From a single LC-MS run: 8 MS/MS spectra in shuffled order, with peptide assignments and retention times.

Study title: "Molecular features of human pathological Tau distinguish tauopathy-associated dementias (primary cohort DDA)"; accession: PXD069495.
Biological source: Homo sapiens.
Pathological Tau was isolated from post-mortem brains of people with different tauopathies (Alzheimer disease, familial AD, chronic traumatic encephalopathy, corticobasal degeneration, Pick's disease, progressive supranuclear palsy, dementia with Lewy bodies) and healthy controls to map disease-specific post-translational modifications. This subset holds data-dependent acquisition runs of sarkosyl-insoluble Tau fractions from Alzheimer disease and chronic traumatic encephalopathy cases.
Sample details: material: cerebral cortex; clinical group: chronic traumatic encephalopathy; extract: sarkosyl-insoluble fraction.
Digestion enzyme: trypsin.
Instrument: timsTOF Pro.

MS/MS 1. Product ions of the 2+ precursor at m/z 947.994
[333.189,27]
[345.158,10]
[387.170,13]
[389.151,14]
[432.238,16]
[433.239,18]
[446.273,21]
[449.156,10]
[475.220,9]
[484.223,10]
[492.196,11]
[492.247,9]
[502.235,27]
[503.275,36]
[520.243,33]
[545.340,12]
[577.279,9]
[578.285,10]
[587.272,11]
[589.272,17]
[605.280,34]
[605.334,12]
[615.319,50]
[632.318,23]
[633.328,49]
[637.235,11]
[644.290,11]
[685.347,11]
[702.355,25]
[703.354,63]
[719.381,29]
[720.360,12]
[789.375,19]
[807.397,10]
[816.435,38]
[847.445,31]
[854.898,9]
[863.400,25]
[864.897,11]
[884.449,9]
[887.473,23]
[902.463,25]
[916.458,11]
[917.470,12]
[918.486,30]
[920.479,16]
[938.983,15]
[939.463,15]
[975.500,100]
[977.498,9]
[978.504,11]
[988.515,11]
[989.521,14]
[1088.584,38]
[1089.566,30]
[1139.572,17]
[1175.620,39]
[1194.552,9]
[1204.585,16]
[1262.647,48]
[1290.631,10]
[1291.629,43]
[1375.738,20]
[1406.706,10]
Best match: GM[Oxidation]TTLLSSLGAQC[Propionamide]VIASR
Confidence in the match: firm
Peak labels:
[333.189,27] "y3"
[345.158,10] "unassigned"
[387.170,13] "unassigned"
[389.151,14] "b4-H2O"
[432.238,16] "unassigned"
[433.239,18] "unassigned"
[446.273,21] "y4"
[449.156,10] "unassigned"
[475.220,9] "unassigned"
[484.223,10] "unassigned"
[492.196,11] "unassigned"
[492.247,9] "a5"
[502.235,27] "b5-H2O"
[503.275,36] "unassigned"
[520.243,33] "b5"
[545.340,12] "y5"
[577.279,9] "unassigned"
[578.285,10] "unassigned"
[587.272,11] "unassigned"
[589.272,17] "unassigned"
[605.280,34] "unassigned"
[605.334,12] "a6"
[615.319,50] "b6-H2O"
[632.318,23] "unassigned"
[633.328,49] "b6"
[637.235,11] "unassigned"
[644.290,11] "unassigned"
[685.347,11] "unassigned"
[702.355,25] "b7-H2O"
[703.354,63] "unassigned"
[719.381,29] "y6"
[720.360,12] "b7"
[789.375,19] "b8-H2O"
[807.397,10] "b8"
[816.435,38] "unassigned"
[847.445,31] "y7"
[854.898,9] "unassigned"
[863.400,25] "unassigned"
[864.897,11] "unassigned"
[884.449,9] "unassigned"
[887.473,23] "unassigned"
[902.463,25] "b9-H2O"
[916.458,11] "unassigned"
[917.470,12] "unassigned"
[918.486,30] "y8"
[920.479,16] "b9"
[938.983,15] "prec-H2O^2"
[939.463,15] "unassigned"
[975.500,100] "y9"
[977.498,9] "b10"
[978.504,11] "unassigned"
[988.515,11] "unassigned"
[989.521,14] "unassigned"
[1088.584,38] "y10"
[1089.566,30] "unassigned"
[1139.572,17] "unassigned"
[1175.620,39] "y11"
[1194.552,9] "unassigned"
[1204.585,16] "unassigned"
[1262.647,48] "y12"
[1290.631,10] "unassigned"
[1291.629,43] "unassigned"
[1375.738,20] "y13"
[1406.706,10] "unassigned"
Another precursor seems to contribute: AVC[Propionamide]M[Oxidation]LSNTTAIAEAWAR, charge 2, m/z 947.96; its peaks: b3 345.158, y3 432.238, b4 492.196, y4 503.275, b5 605.280, y5 632.318, y6 703.354, y7 816.435, y8 887.473, y9 988.515, y10 1089.566
Elution time: 74.0 minutes

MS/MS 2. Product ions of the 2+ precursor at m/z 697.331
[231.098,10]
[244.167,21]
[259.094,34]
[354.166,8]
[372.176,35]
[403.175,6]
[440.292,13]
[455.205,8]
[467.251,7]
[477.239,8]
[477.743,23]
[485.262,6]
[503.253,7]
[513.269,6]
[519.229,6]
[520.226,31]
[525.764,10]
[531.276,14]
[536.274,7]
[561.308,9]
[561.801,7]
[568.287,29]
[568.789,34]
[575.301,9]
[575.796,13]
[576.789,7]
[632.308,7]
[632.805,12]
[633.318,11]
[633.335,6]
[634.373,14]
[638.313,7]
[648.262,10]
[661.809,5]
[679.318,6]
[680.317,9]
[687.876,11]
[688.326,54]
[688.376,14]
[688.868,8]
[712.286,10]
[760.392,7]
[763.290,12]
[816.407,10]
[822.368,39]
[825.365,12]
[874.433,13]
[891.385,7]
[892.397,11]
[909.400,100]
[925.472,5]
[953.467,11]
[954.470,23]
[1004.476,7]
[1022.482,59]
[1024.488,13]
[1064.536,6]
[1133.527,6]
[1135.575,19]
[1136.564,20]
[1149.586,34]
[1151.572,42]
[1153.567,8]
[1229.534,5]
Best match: EELLSC[Propionamide]KEEDK
Confidence in the match: firm
Peak labels:
[231.098,10] "a2"
[244.167,21] "unassigned"
[259.094,34] "b2"
[354.166,8] "b3-H2O"
[372.176,35] "b3"
[403.175,6] "y6-NH3^2"
[440.292,13] "unassigned"
[455.205,8] "y7^2"
[467.251,7] "b4-H2O"
[477.239,8] "unassigned"
[477.743,23] "unassigned"
[485.262,6] "b4"
[503.253,7] "unassigned"
[513.269,6] "unassigned"
[519.229,6] "unassigned"
[520.226,31] "y4"
[525.764,10] "unassigned"
[531.276,14] "unassigned"
[536.274,7] "unassigned"
[561.308,9] "unassigned"
[561.801,7] "unassigned"
[568.287,29] "y9^2"
[568.789,34] "y9^2 M+1"
[575.301,9] "unassigned"
[575.796,13] "unassigned"
[576.789,7] "unassigned"
[632.308,7] "unassigned"
[632.805,12] "y10^2"
[633.318,11] "unassigned"
[633.335,6] "unassigned"
[634.373,14] "unassigned"
[638.313,7] "unassigned"
[648.262,10] "unassigned"
[661.809,5] "unassigned"
[679.318,6] "unassigned"
[680.317,9] "unassigned"
[687.876,11] "unassigned"
[688.326,54] "prec-H2O^2"
[688.376,14] "unassigned"
[688.868,8] "unassigned"
[712.286,10] "unassigned"
[760.392,7] "unassigned"
[763.290,12] "unassigned"
[816.407,10] "unassigned"
[822.368,39] "y6"
[825.365,12] "unassigned"
[874.433,13] "b7"
[891.385,7] "y7-H2O"
[892.397,11] "unassigned"
[909.400,100] "y7"
[925.472,5] "unassigned"
[953.467,11] "unassigned"
[954.470,23] "unassigned"
[1004.476,7] "y8-H2O"
[1022.482,59] "y8"
[1024.488,13] "unassigned"
[1064.536,6] "unassigned"
[1133.527,6] "unassigned"
[1135.575,19] "y9"
[1136.564,20] "unassigned"
[1149.586,34] "unassigned"
[1151.572,42] "unassigned"
[1153.567,8] "unassigned"
[1229.534,5] "b10-H2O"
Another precursor seems to contribute: KISSDLDGHPVPK, charge 2, m/z 696.88; its peaks: y2 244.167, b5 531.276, b8 816.407, b9 953.467, y10 1064.536, b11 1149.586, y11 1151.572
Elution time: 20.5 minutes

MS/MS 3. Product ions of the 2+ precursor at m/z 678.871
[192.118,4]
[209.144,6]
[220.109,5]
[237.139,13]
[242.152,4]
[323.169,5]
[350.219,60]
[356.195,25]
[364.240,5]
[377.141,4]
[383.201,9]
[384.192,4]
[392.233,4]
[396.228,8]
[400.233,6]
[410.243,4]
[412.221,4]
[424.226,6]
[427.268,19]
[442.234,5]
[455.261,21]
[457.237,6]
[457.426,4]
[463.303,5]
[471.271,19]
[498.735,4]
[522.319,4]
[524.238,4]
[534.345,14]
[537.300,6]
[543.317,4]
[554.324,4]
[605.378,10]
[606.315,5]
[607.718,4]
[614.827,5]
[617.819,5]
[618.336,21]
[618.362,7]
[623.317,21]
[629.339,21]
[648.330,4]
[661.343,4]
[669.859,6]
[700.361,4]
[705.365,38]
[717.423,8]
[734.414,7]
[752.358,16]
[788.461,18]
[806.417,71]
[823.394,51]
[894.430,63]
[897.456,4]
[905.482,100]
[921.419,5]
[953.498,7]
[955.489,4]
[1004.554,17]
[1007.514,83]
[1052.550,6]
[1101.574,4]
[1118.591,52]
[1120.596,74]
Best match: VHLLAAEGLYDR
Confidence in the match: firm
Peak labels:
[192.118,4] "unassigned"
[209.144,6] "unassigned"
[220.109,5] "unassigned"
[237.139,13] "b2"
[242.152,4] "unassigned"
[323.169,5] "unassigned"
[350.219,60] "b3"
[356.195,25] "unassigned"
[364.240,5] "unassigned"
[377.141,4] "unassigned"
[383.201,9] "unassigned"
[384.192,4] "unassigned"
[392.233,4] "unassigned"
[396.228,8] "b8^2"
[400.233,6] "unassigned"
[410.243,4] "unassigned"
[412.221,4] "unassigned"
[424.226,6] "unassigned"
[427.268,19] "unassigned"
[442.234,5] "unassigned"
[455.261,21] "unassigned"
[457.237,6] "unassigned"
[457.426,4] "unassigned"
[463.303,5] "b4"
[471.271,19] "unassigned"
[498.735,4] "unassigned"
[522.319,4] "unassigned"
[524.238,4] "unassigned"
[534.345,14] "b5"
[537.300,6] "unassigned"
[543.317,4] "unassigned"
[554.324,4] "unassigned"
[605.378,10] "b6"
[606.315,5] "unassigned"
[607.718,4] "unassigned"
[614.827,5] "unassigned"
[617.819,5] "unassigned"
[618.336,21] "unassigned"
[618.362,7] "unassigned"
[623.317,21] "y5"
[629.339,21] "y11^2"
[648.330,4] "unassigned"
[661.343,4] "unassigned"
[669.859,6] "prec-H2O^2"
[700.361,4] "unassigned"
[705.365,38] "unassigned"
[717.423,8] "unassigned"
[734.414,7] "b7"
[752.358,16] "y6"
[788.461,18] "unassigned"
[806.417,71] "unassigned"
[823.394,51] "y7"
[894.430,63] "y8"
[897.456,4] "unassigned"
[905.482,100] "unassigned"
[921.419,5] "unassigned"
[953.498,7] "unassigned"
[955.489,4] "unassigned"
[1004.554,17] "unassigned"
[1007.514,83] "y9"
[1052.550,6] "unassigned"
[1101.574,4] "unassigned"
[1118.591,52] "unassigned"
[1120.596,74] "y10"
Elution time: 49.6 minutes

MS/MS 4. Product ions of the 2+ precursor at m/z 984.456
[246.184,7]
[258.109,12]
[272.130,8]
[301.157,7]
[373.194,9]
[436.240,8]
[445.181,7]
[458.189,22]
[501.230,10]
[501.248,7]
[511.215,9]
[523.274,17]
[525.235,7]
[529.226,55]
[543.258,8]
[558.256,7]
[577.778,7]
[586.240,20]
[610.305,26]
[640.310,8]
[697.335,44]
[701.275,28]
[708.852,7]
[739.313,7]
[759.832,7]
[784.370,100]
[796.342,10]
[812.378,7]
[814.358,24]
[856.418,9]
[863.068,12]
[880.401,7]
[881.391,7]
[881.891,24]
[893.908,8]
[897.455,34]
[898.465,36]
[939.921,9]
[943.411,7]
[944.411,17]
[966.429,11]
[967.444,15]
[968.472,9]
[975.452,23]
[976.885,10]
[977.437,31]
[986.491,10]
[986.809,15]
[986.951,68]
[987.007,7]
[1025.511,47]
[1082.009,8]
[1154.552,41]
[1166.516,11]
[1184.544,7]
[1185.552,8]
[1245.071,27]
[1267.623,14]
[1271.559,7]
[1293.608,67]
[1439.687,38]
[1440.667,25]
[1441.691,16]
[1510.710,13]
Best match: GAEAEAGDLEQLSSSSTSTK
Confidence in the match: firm
Peak labels:
[246.184,7] "unassigned"
[258.109,12] "b3"
[272.130,8] "unassigned"
[301.157,7] "unassigned"
[373.194,9] "unassigned"
[436.240,8] "y4"
[445.181,7] "unassigned"
[458.189,22] "b5"
[501.230,10] "a6"
[501.248,7] "unassigned"
[511.215,9] "b6-H2O"
[523.274,17] "y5"
[525.235,7] "unassigned"
[529.226,55] "b6"
[543.258,8] "unassigned"
[558.256,7] "a7"
[577.778,7] "y11^2"
[586.240,20] "b7"
[610.305,26] "y6"
[640.310,8] "unassigned"
[697.335,44] "y7"
[701.275,28] "b8"
[708.852,7] "unassigned"
[739.313,7] "unassigned"
[759.832,7] "unassigned"
[784.370,100] "y8"
[796.342,10] "b9-H2O"
[812.378,7] "unassigned"
[814.358,24] "b9"
[856.418,9] "unassigned"
[863.068,12] "unassigned"
[880.401,7] "unassigned"
[881.391,7] "unassigned"
[881.891,24] "unassigned"
[893.908,8] "unassigned"
[897.455,34] "y9"
[898.465,36] "y9 M+1"
[939.921,9] "unassigned"
[943.411,7] "b10"
[944.411,17] "unassigned"
[966.429,11] "unassigned"
[967.444,15] "unassigned"
[968.472,9] "unassigned"
[975.452,23] "prec-H2O^2"
[976.885,10] "unassigned"
[977.437,31] "unassigned"
[986.491,10] "unassigned"
[986.809,15] "unassigned"
[986.951,68] "unassigned"
[987.007,7] "unassigned"
[1025.511,47] "y10"
[1082.009,8] "unassigned"
[1154.552,41] "y11"
[1166.516,11] "unassigned"
[1184.544,7] "b12"
[1185.552,8] "b12 M+1"
[1245.071,27] "unassigned"
[1267.623,14] "unassigned"
[1271.559,7] "unassigned"
[1293.608,67] "unassigned"
[1439.687,38] "y14"
[1440.667,25] "unassigned"
[1441.691,16] "unassigned"
[1510.710,13] "y15"
Elution time: 45.4 minutes

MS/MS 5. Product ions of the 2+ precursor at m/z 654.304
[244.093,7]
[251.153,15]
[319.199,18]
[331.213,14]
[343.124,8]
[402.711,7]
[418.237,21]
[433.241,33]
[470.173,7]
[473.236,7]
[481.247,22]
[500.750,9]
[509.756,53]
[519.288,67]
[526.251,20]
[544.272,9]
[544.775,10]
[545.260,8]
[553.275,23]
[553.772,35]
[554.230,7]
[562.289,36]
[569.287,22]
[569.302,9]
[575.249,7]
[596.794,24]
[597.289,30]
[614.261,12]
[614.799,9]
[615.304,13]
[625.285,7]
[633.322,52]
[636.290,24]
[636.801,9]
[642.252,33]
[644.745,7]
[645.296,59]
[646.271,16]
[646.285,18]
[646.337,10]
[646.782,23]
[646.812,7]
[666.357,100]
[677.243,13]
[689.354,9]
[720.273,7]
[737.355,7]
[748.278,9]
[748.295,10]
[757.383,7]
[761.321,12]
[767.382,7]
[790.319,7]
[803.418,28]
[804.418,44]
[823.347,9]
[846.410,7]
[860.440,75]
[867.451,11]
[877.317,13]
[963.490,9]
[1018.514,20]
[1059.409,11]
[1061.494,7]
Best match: DSSGTGHFTSGVR
Confidence in the match: firm
Peak labels:
[244.093,7] "unassigned"
[251.153,15] "unassigned"
[319.199,18] "unassigned"
[331.213,14] "y3"
[343.124,8] "unassigned"
[402.711,7] "unassigned"
[418.237,21] "y4"
[433.241,33] "unassigned"
[470.173,7] "unassigned"
[473.236,7] "unassigned"
[481.247,22] "y9^2"
[500.750,9] "y10-H2O^2"
[509.756,53] "y10^2"
[519.288,67] "y5"
[526.251,20] "unassigned"
[544.272,9] "y11-H2O^2"
[544.775,10] "y11-H2O^2 M+1"
[545.260,8] "unassigned"
[553.275,23] "y11^2"
[553.772,35] "unassigned"
[554.230,7] "unassigned"
[562.289,36] "unassigned"
[569.287,22] "unassigned"
[569.302,9] "unassigned"
[575.249,7] "unassigned"
[596.794,24] "y12^2"
[597.289,30] "unassigned"
[614.261,12] "unassigned"
[614.799,9] "unassigned"
[615.304,13] "unassigned"
[625.285,7] "unassigned"
[633.322,52] "unassigned"
[636.290,24] "unassigned"
[636.801,9] "unassigned"
[642.252,33] "b7"
[644.745,7] "unassigned"
[645.296,59] "prec-H2O^2"
[646.271,16] "unassigned"
[646.285,18] "unassigned"
[646.337,10] "unassigned"
[646.782,23] "unassigned"
[646.812,7] "unassigned"
[666.357,100] "y6"
[677.243,13] "unassigned"
[689.354,9] "unassigned"
[720.273,7] "unassigned"
[737.355,7] "unassigned"
[748.278,9] "unassigned"
[748.295,10] "unassigned"
[757.383,7] "unassigned"
[761.321,12] "unassigned"
[767.382,7] "unassigned"
[790.319,7] "unassigned"
[803.418,28] "y7"
[804.418,44] "unassigned"
[823.347,9] "unassigned"
[846.410,7] "unassigned"
[860.440,75] "y8"
[867.451,11] "unassigned"
[877.317,13] "unassigned"
[963.490,9] "unassigned"
[1018.514,20] "y10"
[1059.409,11] "unassigned"
[1061.494,7] "unassigned"
Elution time: 17.0 minutes

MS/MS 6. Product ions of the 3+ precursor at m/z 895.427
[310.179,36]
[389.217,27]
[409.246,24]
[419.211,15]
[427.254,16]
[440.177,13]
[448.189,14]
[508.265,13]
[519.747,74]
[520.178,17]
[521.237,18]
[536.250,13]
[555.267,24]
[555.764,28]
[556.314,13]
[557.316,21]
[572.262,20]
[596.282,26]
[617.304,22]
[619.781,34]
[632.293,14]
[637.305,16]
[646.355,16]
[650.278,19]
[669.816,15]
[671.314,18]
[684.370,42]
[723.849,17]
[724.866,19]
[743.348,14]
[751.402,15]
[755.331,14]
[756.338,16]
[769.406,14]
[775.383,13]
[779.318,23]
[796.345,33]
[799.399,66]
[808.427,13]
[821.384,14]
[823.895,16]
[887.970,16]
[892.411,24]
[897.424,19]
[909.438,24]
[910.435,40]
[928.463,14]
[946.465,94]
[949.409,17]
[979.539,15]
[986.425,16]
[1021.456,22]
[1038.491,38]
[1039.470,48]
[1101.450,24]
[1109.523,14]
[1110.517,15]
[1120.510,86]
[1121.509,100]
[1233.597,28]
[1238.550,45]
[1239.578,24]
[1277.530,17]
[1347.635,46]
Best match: QFLYDEIEAEVNLC[Propionamide]FDQFVYK
Confidence in the match: firm
Peak labels:
[310.179,36] "y2"
[389.217,27] "b3"
[409.246,24] "y3"
[419.211,15] "unassigned"
[427.254,16] "unassigned"
[440.177,13] "unassigned"
[448.189,14] "unassigned"
[508.265,13] "unassigned"
[519.747,74] "unassigned"
[520.178,17] "unassigned"
[521.237,18] "unassigned"
[536.250,13] "unassigned"
[555.267,24] "unassigned"
[555.764,28] "unassigned"
[556.314,13] "y4"
[557.316,21] "unassigned"
[572.262,20] "unassigned"
[596.282,26] "unassigned"
[617.304,22] "y9^2"
[619.781,34] "unassigned"
[632.293,14] "unassigned"
[637.305,16] "unassigned"
[646.355,16] "unassigned"
[650.278,19] "b5-NH3"
[669.816,15] "unassigned"
[671.314,18] "unassigned"
[684.370,42] "y5"
[723.849,17] "y11^2"
[724.866,19] "unassigned"
[743.348,14] "unassigned"
[751.402,15] "unassigned"
[755.331,14] "unassigned"
[756.338,16] "unassigned"
[769.406,14] "unassigned"
[775.383,13] "unassigned"
[779.318,23] "b6-NH3"
[796.345,33] "b6"
[799.399,66] "y6"
[808.427,13] "unassigned"
[821.384,14] "unassigned"
[823.895,16] "y13^2"
[887.970,16] "unassigned"
[892.411,24] "b7-NH3"
[897.424,19] "unassigned"
[909.438,24] "b7"
[910.435,40] "unassigned"
[928.463,14] "y7-H2O"
[946.465,94] "y7"
[949.409,17] "unassigned"
[979.539,15] "unassigned"
[986.425,16] "unassigned"
[1021.456,22] "b8-NH3"
[1038.491,38] "b8"
[1039.470,48] "unassigned"
[1101.450,24] "unassigned"
[1109.523,14] "b9"
[1110.517,15] "b9 M+1"
[1120.510,86] "y8"
[1121.509,100] "y8 M+1"
[1233.597,28] "y9"
[1238.550,45] "b10"
[1239.578,24] "unassigned"
[1277.530,17] "unassigned"
[1347.635,46] "y10"
Elution time: 102.3 minutes

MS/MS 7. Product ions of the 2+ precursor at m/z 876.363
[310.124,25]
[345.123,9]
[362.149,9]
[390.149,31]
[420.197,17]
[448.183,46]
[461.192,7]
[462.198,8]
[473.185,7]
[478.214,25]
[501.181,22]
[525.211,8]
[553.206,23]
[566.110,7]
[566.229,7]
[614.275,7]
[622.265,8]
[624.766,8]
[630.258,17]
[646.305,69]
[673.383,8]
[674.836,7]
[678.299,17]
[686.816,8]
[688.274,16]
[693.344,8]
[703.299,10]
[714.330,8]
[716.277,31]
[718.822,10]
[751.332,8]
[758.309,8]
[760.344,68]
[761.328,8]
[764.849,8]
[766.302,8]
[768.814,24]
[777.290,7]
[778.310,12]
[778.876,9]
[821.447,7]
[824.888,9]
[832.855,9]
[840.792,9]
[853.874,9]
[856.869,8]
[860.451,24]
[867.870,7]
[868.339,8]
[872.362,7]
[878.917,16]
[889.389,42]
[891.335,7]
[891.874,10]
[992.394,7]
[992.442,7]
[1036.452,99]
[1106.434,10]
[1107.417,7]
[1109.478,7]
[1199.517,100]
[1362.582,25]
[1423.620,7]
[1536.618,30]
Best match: SQC[Propionamide]YYFENPADSEK
Confidence in the match: firm
Peak labels:
[310.124,25] "unassigned"
[345.123,9] "unassigned"
[362.149,9] "a3"
[390.149,31] "b3"
[420.197,17] "unassigned"
[448.183,46] "unassigned"
[461.192,7] "y4-NH3"
[462.198,8] "unassigned"
[473.185,7] "unassigned"
[478.214,25] "y4"
[501.181,22] "C[Propionamide]YY internal"
[525.211,8] "a4"
[553.206,23] "b4"
[566.110,7] "unassigned"
[566.229,7] "unassigned"
[614.275,7] "unassigned"
[622.265,8] "unassigned"
[624.766,8] "unassigned"
[630.258,17] "unassigned"
[646.305,69] "y6"
[673.383,8] "unassigned"
[674.836,7] "unassigned"
[678.299,17] "unassigned"
[686.816,8] "unassigned"
[688.274,16] "a5"
[693.344,8] "unassigned"
[703.299,10] "unassigned"
[714.330,8] "unassigned"
[716.277,31] "b5"
[718.822,10] "unassigned"
[751.332,8] "unassigned"
[758.309,8] "unassigned"
[760.344,68] "y7"
[761.328,8] "unassigned"
[764.849,8] "unassigned"
[766.302,8] "unassigned"
[768.814,24] "y12^2"
[777.290,7] "unassigned"
[778.310,12] "unassigned"
[778.876,9] "unassigned"
[821.447,7] "unassigned"
[824.888,9] "unassigned"
[832.855,9] "y13^2"
[840.792,9] "unassigned"
[853.874,9] "unassigned"
[856.869,8] "unassigned"
[860.451,24] "unassigned"
[867.870,7] "unassigned"
[868.339,8] "unassigned"
[872.362,7] "y8-NH3"
[878.917,16] "unassigned"
[889.389,42] "y8"
[891.335,7] "unassigned"
[891.874,10] "unassigned"
[992.394,7] "b7"
[992.442,7] "unassigned"
[1036.452,99] "y9"
[1106.434,10] "b8"
[1107.417,7] "unassigned"
[1109.478,7] "unassigned"
[1199.517,100] "y10"
[1362.582,25] "y11"
[1423.620,7] "unassigned"
[1536.618,30] "y12"
Elution time: 46.2 minutes

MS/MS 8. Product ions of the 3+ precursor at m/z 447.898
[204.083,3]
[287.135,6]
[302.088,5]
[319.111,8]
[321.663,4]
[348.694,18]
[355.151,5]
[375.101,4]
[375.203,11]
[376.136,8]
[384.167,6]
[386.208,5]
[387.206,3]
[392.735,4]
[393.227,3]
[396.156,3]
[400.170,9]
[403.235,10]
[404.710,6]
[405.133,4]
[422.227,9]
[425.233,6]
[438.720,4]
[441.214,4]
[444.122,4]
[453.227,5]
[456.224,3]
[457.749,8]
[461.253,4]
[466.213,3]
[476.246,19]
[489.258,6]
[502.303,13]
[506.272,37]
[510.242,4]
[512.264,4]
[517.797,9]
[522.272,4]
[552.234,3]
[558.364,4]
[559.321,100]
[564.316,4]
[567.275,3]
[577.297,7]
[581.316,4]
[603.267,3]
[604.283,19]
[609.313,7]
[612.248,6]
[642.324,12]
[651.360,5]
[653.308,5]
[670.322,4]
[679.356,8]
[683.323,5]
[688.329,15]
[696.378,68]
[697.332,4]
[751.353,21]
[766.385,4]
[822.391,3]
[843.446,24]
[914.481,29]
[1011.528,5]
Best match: GC[Propionamide]VPAFHGVVER
Confidence in the match: firm
Peak labels:
[204.083,3] "a2"
[287.135,6] "y2-NH3"
[302.088,5] "unassigned"
[319.111,8] "unassigned"
[321.663,4] "unassigned"
[348.694,18] "y6^2"
[355.151,5] "unassigned"
[375.101,4] "unassigned"
[375.203,11] "unassigned"
[376.136,8] "unassigned"
[384.167,6] "unassigned"
[386.208,5] "y3-NH3"
[387.206,3] "unassigned"
[392.735,4] "unassigned"
[393.227,3] "HGVV internal"
[396.156,3] "unassigned"
[400.170,9] "unassigned"
[403.235,10] "y3"
[404.710,6] "unassigned"
[405.133,4] "unassigned"
[422.227,9] "y7^2"
[425.233,6] "unassigned"
[438.720,4] "unassigned"
[441.214,4] "unassigned"
[444.122,4] "unassigned"
[453.227,5] "PAFH internal"
[456.224,3] "unassigned"
[457.749,8] "y8^2"
[461.253,4] "unassigned"
[466.213,3] "unassigned"
[476.246,19] "unassigned"
[489.258,6] "unassigned"
[502.303,13] "y4"
[506.272,37] "y9^2"
[510.242,4] "PAFHG internal"
[512.264,4] "unassigned"
[517.797,9] "unassigned"
[522.272,4] "unassigned"
[552.234,3] "unassigned"
[558.364,4] "unassigned"
[559.321,100] "y5"
[564.316,4] "unassigned"
[567.275,3] "unassigned"
[577.297,7] "unassigned"
[581.316,4] "unassigned"
[603.267,3] "unassigned"
[604.283,19] "unassigned"
[609.313,7] "PAFHGV internal"
[612.248,6] "unassigned"
[642.324,12] "unassigned"
[651.360,5] "unassigned"
[653.308,5] "unassigned"
[670.322,4] "unassigned"
[679.356,8] "y6-NH3"
[683.323,5] "unassigned"
[688.329,15] "unassigned"
[696.378,68] "y6"
[697.332,4] "unassigned"
[751.353,21] "unassigned"
[766.385,4] "unassigned"
[822.391,3] "unassigned"
[843.446,24] "y7"
[914.481,29] "y8"
[1011.528,5] "y9"
Elution time: 37.0 minutes